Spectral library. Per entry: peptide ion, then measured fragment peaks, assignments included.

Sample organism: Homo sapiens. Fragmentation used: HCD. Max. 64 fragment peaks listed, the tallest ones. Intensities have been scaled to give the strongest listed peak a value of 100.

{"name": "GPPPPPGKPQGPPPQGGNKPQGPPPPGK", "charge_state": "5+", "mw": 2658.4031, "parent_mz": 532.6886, "mz": [102.055, 126.055, 127.087, 129.066, 129.102, 136.076, 155.082, 195.113, 212.103, 226.119, 240.098, 252.135, 265.118, 276.087, 283.141, 283.177, 293.114, 301.187, 323.173, 341.219, 349.188, 358.140, 366.214, 371.698, 375.167, 380.207, 380.231, 386.135, 398.240, 403.162, 404.170, 420.224, 428.738, 475.745, 477.261, 495.293, 504.577, 505.775, 514.275, 565.312, 578.564, 578.814, 602.827, 603.078, 615.834, 627.340, 649.367, 662.363, 671.351, 710.872, 728.389, 738.730, 739.387, 749.400, 749.901, 759.416, 771.082, 776.917, 822.421, 836.437, 853.433, 856.469, 874.479, 935.497], "ab": [4, 9, 25, 6, 12, 100, 22, 6, 6, 7, 40, 5, 5, 10, 4, 4, 61, 5, 3, 4, 5, 12, 3, 7, 18, 3, 4, 6, 7, 30, 4, 5, 12, 3, 3, 5, 3, 10, 4, 3, 5, 4, 6, 3, 11, 3, 4, 8, 7, 5, 8, 5, 13, 6, 7, 7, 8, 6, 3, 8, 6, 6, 14, 3], "ion": ["", "", "a2", "", "y1-H2O", "", "b2", "", "", "", "", "b3", "", "", "internal-PQG", "y3-H2O", "", "y3", "internal-PPQ", "", "b4", "", "", "", "", "", "y4-H2O", "", "y4", "", "", "internal-PPPQ", "", "", "b10++", "y5", "", "b11++", "", "internal-PGKPQG", "", "y12-NH3++", "b13++", "", "y13++", "", "y7", "", "y14-NH3++", "", "y15++", "y23+++", "", "", "", "", "y24+++", "y16++", "", "", "", "", "y9", ""]}
Conf.: 0.99

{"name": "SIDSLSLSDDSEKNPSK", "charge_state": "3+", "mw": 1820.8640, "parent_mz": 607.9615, "mz": [128.108, 129.103, 130.087, 131.082, 147.113, 167.056, 173.129, 201.124, 203.067, 221.084, 225.044, 226.119, 227.024, 239.096, 254.114, 270.146, 294.953, 295.105, 298.141, 299.062, 313.115, 313.150, 316.151, 331.199, 341.146, 347.227, 367.164, 385.174, 392.157, 403.186, 410.169, 418.270, 445.241, 463.258, 481.271, 498.256, 523.255, 546.327, 553.753, 573.334, 602.972, 610.298, 653.812, 654.312, 657.361, 674.382, 710.357, 753.864, 776.313, 787.467, 789.414, 790.391, 802.377, 802.875, 811.383, 868.426, 874.503, 904.439, 961.532, 1019.457, 1106.501, 1219.581, 1291.574, 1306.619], "ab": [3, 3, 3, 2, 11, 7, 100, 24, 2, 6, 21, 6, 2, 27, 11, 2, 2, 9, 7, 11, 5, 3, 9, 12, 10, 11, 2, 11, 13, 8, 9, 10, 6, 3, 5, 5, 7, 10, 3, 3, 2, 8, 18, 18, 6, 25, 8, 13, 2, 12, 3, 2, 5, 8, 46, 2, 14, 2, 2, 3, 19, 6, 2, 7], "ion": ["", "y1-H2O", "y1-NH3", "", "y1", "", "a2", "b2", "internal-DS", "", "", "", "", "", "", "", "", "", "b3-H2O", "", "", "", "b3", "y3", "", "", "", "b4-H2O", "", "b4", "", "", "y4", "", "", "b5-H2O", "", "", "y10++", "y5", "", "y11++", "y12++", "y12++ M+1", "", "", "y13++", "y14++", "", "", "y7", "", "y15-H2O++", "y15-NH3++", "y15++", "", "", "y8", "", "y9", "y10", "y11", "", "y12"]}
Conf.: 0.99

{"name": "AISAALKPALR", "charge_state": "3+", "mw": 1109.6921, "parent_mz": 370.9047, "mz": [110.072, 115.086, 129.102, 130.086, 131.081, 141.102, 147.113, 148.076, 157.133, 158.092, 159.076, 169.097, 175.119, 183.149, 185.092, 185.128, 193.097, 197.165, 211.144, 212.103, 228.650, 230.113, 235.670, 240.097, 242.186, 254.150, 260.196, 271.177, 272.161, 282.180, 285.010, 288.203, 292.697, 297.191, 298.178, 299.208, 315.204, 325.188, 342.213, 343.197, 349.239, 355.070, 359.240, 384.758, 396.260, 409.218, 410.276, 420.276, 438.282, 439.266, 456.292, 463.792, 470.333, 499.290, 520.335, 527.355, 566.379, 567.362, 584.387, 697.471, 751.478, 768.508, 839.545, 926.583], "ab": [1, 2, 54, 2, 23, 2, 2, 1, 78, 2, 31, 4, 16, 1, 7, 13, 3, 1, 3, 1, 3, 39, 1, 1, 7, 3, 2, 3, 2, 3, 6, 4, 5, 1, 1, 1, 3, 2, 1, 4, 2, 5, 4, 6, 1, 3, 2, 6, 2, 8, 100, 16, 3, 1, 2, 2, 2, 2, 37, 22, 1, 19, 2, 2], "ion": ["", "", "", "", "internal-SA-CO", "internal-PA-CO", "", "", "a2", "y1-NH3", "internal-SA", "internal-PA", "y1", "", "", "b2", "", "", "", "internal-SAA-H2O", "y4++", "internal-SAA", "", "", "internal-LK", "b3-H2O", "", "y2-NH3", "b3", "internal-PAL", "", "y2", "y5++", "internal-KPA", "", "", "a4", "b4-H2O", "y3-NH3", "b4", "y6++", "", "y3", "y7++", "", "", "internal-ALKP", "y8++", "y4-H2O", "y4-NH3", "y4", "y9++", "", "", "y10++", "", "", "y5-NH3", "y5", "y6", "y7-NH3", "y7", "y8", "y9"]}
Conf.: 0.99

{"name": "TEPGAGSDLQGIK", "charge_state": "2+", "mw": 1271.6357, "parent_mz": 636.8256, "mz": [112.076, 127.087, 129.102, 130.086, 140.071, 147.113, 155.081, 159.076, 168.065, 170.045, 185.092, 198.124, 203.102, 212.103, 226.119, 231.097, 242.149, 255.145, 260.196, 283.139, 299.172, 317.218, 352.160, 370.173, 392.185, 421.183, 427.266, 428.251, 444.208, 445.275, 449.177, 456.210, 467.189, 485.199, 501.229, 504.268, 512.776, 521.780, 558.361, 570.289, 580.271, 598.289, 615.313, 629.289, 671.334, 673.387, 726.339, 760.419, 765.354, 766.345, 781.386, 783.364, 799.405, 817.440, 868.453, 870.465, 879.434, 888.478, 896.440, 914.459, 927.495, 928.485, 945.499, 1042.551], "ab": [3, 9, 6, 9, 17, 15, 47, 2, 12, 3, 6, 4, 40, 2, 27, 24, 2, 5, 3, 7, 3, 18, 2, 2, 2, 3, 3, 6, 2, 8, 5, 1, 7, 14, 3, 2, 9, 100, 30, 1, 2, 3, 2, 3, 3, 10, 4, 12, 5, 4, 4, 5, 4, 47, 5, 3, 2, 46, 7, 2, 4, 3, 90, 29], "ion": ["", "internal-PG-CO", "y1-H2O", "y1-NH3", "", "y1", "internal-PG", "", "", "", "", "", "a2", "", "internal-PGA", "b2", "internal-LQ", "", "y2", "internal-PGAG", "internal-LQG", "y3", "", "internal-PGAGS", "", "", "y4-H2O", "y4-NH3", "internal-SDLQ", "y4", "", "b5", "", "internal-PGAGSD", "", "", "y11-H2O++", "y11++", "y5", "", "", "", "", "", "", "y6", "", "y7", "", "", "", "", "", "y8", "", "y9-H2O", "", "y9", "", "", "y10-H2O", "", "y10", "y11"]}
Conf.: 0.99

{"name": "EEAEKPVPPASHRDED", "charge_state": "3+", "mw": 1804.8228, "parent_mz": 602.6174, "mz": [110.072, 129.066, 129.103, 151.251, 163.996, 169.135, 195.077, 197.130, 199.057, 201.088, 213.089, 231.098, 240.135, 241.083, 258.145, 259.094, 263.692, 266.152, 284.010, 302.724, 312.120, 325.224, 330.131, 346.013, 351.627, 369.696, 381.191, 441.164, 453.159, 454.269, 454.984, 463.706, 496.994, 503.225, 512.230, 525.300, 534.219, 590.612, 596.614, 596.949, 610.290, 622.357, 666.313, 671.274, 674.341, 684.324, 758.312, 763.369, 765.378, 767.374, 774.383, 783.390, 811.359, 829.344, 830.359, 926.402, 1023.449, 1197.396, 1219.570], "ab": [1, 1, 11, 1, 1, 4, 2, 2, 2, 6, 2, 7, 8, 7, 2, 4, 1, 2, 4, 2, 4, 9, 2, 2, 2, 2, 4, 3, 3, 2, 3, 14, 4, 4, 100, 2, 3, 2, 27, 33, 3, 2, 10, 7, 4, 3, 20, 3, 29, 4, 9, 18, 4, 20, 8, 61, 18, 2, 3], "ion": ["H immonium", "", "", "", "", "internal-PV-CO", "", "internal-PV", "", "internal-EA", "", "a2", "internal-EK-H2O", "b2-H2O", "internal-EK", "b2", "", "internal-PPA", "", "", "b3-H2O", "internal-KPV", "b3", "", "", "", "", "b4-H2O", "", "internal-EKPV", "", "y8++", "", "y9-H2O++", "y9++", "", "y4", "", "precursor-H2O+++", "precursor-NH3+++", "y11++", "", "b6-H2O", "y5", "y12++", "b6", "y6", "b14-H2O++", "b7-H2O", "", "y14++", "b7", "", "y7", "", "y8", "y9", "", "y11"]}
Conf.: 0.99

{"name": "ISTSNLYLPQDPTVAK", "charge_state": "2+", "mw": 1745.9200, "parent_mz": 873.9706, "mz": [129.103, 136.076, 171.077, 181.098, 183.114, 199.108, 200.141, 201.125, 202.083, 218.151, 226.121, 228.137, 249.162, 252.137, 270.147, 277.157, 280.167, 297.159, 298.179, 315.168, 317.221, 341.148, 341.219, 355.126, 369.217, 372.155, 383.228, 387.226, 391.201, 395.196, 422.209, 428.254, 432.188, 440.215, 450.202, 458.226, 467.229, 468.211, 485.239, 486.223, 497.311, 503.249, 515.322, 553.303, 571.315, 599.312, 603.281, 613.264, 620.306, 630.349, 631.274, 638.317, 648.303, 649.290, 709.359, 727.351, 743.377, 744.363, 762.376, 837.452, 855.461, 950.521, 968.546, 1131.616], "ab": [3, 9, 9, 10, 12, 4, 4, 3, 10, 12, 7, 4, 7, 4, 4, 3, 13, 6, 10, 15, 8, 44, 3, 6, 12, 7, 3, 4, 6, 3, 4, 4, 3, 12, 10, 9, 9, 23, 15, 21, 9, 12, 98, 7, 12, 3, 4, 3, 7, 10, 10, 12, 3, 4, 12, 3, 4, 3, 4, 4, 100, 4, 28, 21], "ion": ["y1-H2O", "Y immonium", "", "internal-PT-H2O", "b2-H2O", "internal-PT", "y2-H2O", "b2", "internal-SN", "y2", "internal-PQ", "internal-NL", "internal-LY-CO", "", "", "internal-LY", "internal-PTV-H2O", "internal-SNL-H2O", "internal-PTV", "internal-SNL", "y3", "internal-PQD", "", "", "internal-PTVA", "", "", "", "internal-NLY", "", "", "", "", "", "", "", "", "", "b5-H2O", "b5-NH3", "y5-H2O", "b5", "y5", "", "", "b6-NH3", "", "", "", "y6", "", "internal-PQDPTV", "", "", "", "", "", "", "b7-NH3", "y8-H2O", "y8", "", "y9", "y10"]}
Conf.: 0.99